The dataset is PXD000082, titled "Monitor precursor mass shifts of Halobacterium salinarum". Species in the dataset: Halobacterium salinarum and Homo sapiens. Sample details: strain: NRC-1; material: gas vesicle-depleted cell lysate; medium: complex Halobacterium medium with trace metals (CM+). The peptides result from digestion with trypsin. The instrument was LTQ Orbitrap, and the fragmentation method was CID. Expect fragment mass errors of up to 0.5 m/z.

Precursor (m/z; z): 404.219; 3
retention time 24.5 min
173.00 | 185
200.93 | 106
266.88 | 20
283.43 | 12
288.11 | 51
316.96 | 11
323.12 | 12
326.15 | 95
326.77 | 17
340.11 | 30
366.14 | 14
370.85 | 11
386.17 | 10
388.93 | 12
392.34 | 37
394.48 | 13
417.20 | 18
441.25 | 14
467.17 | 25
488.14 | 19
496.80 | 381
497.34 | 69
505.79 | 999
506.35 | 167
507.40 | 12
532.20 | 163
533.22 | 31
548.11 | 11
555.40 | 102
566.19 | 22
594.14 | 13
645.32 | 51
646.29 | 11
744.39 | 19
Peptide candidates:
1) TVEHVIDELR: confident, 99%
Modified residues: none
Chemical formula: C52H87N15O18
Calculated mass: 1209.6354 Da
Bond coverage: 6 of 9
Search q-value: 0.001
Protein match: Probable SepF protein (sepF, Q9HM94)
Position in protein: 74-83
Species: Halobacterium salinarum
Observed mass: 1209.635 Da
Order taken from the database: E3-H4, D7-E8, L9-R10
Fragment assignments: a_2+ at 173.00, b_2+ at 200.93, y_2+ at 288.11, b_6++ at 340.11, b_4+ at 467.17, y_8-H2O++ at 496.80, y_8++ at 505.79, y_4+ at 532.20, y_4+ 13C at 533.22, y_9++ at 555.40, b_5+ at 566.19, y_5+ at 645.32, y_5+ 13C at 646.29, y_6+ at 744.39